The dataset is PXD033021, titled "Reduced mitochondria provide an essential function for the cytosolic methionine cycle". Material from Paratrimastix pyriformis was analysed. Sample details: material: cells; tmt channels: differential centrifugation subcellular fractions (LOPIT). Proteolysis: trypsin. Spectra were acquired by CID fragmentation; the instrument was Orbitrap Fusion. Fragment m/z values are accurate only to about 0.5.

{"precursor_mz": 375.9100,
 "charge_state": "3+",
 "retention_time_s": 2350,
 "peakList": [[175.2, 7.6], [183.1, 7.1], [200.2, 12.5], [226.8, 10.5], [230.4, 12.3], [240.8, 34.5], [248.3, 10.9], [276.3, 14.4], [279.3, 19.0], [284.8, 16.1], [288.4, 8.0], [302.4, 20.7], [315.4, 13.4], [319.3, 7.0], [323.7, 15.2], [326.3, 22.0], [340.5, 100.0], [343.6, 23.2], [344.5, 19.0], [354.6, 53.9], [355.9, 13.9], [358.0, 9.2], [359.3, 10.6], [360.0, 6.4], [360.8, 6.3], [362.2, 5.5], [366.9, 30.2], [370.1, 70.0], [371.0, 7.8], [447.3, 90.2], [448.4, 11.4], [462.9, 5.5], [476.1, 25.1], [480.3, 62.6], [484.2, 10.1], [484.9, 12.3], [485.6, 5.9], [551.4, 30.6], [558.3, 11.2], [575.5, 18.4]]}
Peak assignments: 447.3 (y2), 575.5 (y4), 288.4 (y4++), 323.7 (y5++), 480.3 (b2), 240.8 (b2++), 551.4 (b3), 276.3 (b3++), 340.5 (b5++), 359.3 (y1-NH3), 558.3 (y4-NH3), 366.9 (b6-H2O++), 370.1 (precursor-H2O+++), 448.4 (y2 iso1)
Best candidate: [TMT6plex]-HLAAGAK[TMT6plex], probability 75%; else another sequence or form, probability 25%